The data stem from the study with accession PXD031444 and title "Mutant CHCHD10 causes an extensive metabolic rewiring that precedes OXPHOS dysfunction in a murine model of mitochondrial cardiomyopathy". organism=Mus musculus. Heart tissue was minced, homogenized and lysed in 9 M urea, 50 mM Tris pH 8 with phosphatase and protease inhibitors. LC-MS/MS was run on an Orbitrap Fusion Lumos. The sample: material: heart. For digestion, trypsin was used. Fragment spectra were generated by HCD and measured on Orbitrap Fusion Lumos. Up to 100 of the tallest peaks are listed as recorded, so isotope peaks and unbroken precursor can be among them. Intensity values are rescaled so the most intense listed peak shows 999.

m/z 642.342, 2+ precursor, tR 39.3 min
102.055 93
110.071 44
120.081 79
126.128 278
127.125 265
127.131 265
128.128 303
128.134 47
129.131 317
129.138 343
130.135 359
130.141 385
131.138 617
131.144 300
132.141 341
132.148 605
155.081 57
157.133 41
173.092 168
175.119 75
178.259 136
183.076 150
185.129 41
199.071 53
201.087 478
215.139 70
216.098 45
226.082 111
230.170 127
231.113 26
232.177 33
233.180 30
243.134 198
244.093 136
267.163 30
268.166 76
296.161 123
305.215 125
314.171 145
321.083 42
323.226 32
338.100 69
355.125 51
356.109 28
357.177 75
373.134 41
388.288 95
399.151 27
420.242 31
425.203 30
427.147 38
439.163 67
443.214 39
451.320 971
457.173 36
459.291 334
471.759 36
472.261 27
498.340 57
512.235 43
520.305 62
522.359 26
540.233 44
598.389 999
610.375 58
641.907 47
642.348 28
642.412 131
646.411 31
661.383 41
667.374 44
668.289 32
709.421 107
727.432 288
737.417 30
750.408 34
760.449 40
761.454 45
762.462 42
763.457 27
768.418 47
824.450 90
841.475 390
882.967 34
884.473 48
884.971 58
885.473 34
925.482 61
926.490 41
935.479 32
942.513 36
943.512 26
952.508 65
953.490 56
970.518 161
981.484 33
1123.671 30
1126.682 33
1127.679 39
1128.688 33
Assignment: EALENEFK[+304.2071] 0.99
Formula: C51[13C]7H91N11[15N]2O19 | Theoretical neutral mass: 1282.6730 Da | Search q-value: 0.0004 | Source protein: Glutathione S-transferase omega-1 (Gsto1, O09131) | Taxon: Mus musculus | Neutral mass: 1282.669 Da
Peak labels: [(102.055, "a1"), (120.081, "imm(F)"), (126.128, "reporter"), (127.125, "reporter"), (127.131, "reporter"), (128.128, "reporter"), (128.134, "reporter"), (129.131, "reporter"), (129.138, "reporter"), (130.135, "reporter"), (130.141, "reporter"), (131.138, "reporter"), (131.144, "reporter"), (132.141, "reporter"), (132.148, "reporter"), (157.133, "int AL-CO"), (173.092, "a2"), (183.076, "b2-H2O"), (185.129, "int AL"), (201.087, "b2"), (215.139, "int LE-CO"), (216.098, "int EN-CO"), (226.082, "int EN-H2O"), (243.134, "int LE"), (244.093, "int EN"), (296.161, "b3-H2O"), (305.215, "tag ion"), (314.171, "b3"), (355.125, "int ENE-H2O"), (357.177, "int LEN"), (373.134, "int ENE"), (425.203, "b4-H2O"), (443.214, "b4"), (451.320, "y1"), (540.233, "b5-NH3"), (598.389, "y2"), (642.348, "precursor++"), (668.289, "b6-H2O"), (709.421, "y3-H2O"), (727.432, "y3"), (824.450, "y4-NH3"), (841.475, "y4"), (952.508, "y5-H2O"), (953.490, "y5-NH3"), (970.518, "y5")]